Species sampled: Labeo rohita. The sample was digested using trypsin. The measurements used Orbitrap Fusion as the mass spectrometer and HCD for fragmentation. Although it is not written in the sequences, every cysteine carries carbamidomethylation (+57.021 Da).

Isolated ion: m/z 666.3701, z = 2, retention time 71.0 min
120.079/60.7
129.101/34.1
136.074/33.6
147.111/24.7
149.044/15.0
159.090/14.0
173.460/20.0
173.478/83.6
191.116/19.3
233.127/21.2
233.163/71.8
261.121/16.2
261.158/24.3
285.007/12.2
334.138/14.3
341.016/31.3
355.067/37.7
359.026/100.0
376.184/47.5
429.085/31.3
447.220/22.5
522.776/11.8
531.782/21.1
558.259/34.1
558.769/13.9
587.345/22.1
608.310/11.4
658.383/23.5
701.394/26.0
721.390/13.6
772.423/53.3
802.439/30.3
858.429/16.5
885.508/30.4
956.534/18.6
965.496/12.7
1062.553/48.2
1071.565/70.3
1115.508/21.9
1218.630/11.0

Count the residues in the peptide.
Its length is 13 residues.

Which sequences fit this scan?
LFDALNAGGNIVK (99%)

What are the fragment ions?
ion	m/z
y1	147.11
y6	587.35
y7	658.38
y8	772.42
y9	885.51
y10	956.53
y11	1071.57
y12	1218.63
b2	261.16
b3	376.18
b4	447.22
y1-H2O	129.10
a2	233.16
int. FDA	334.14
F immonium	120.08

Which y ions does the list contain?
y1, y6, y7, y8, y9, y10, y11 and y12.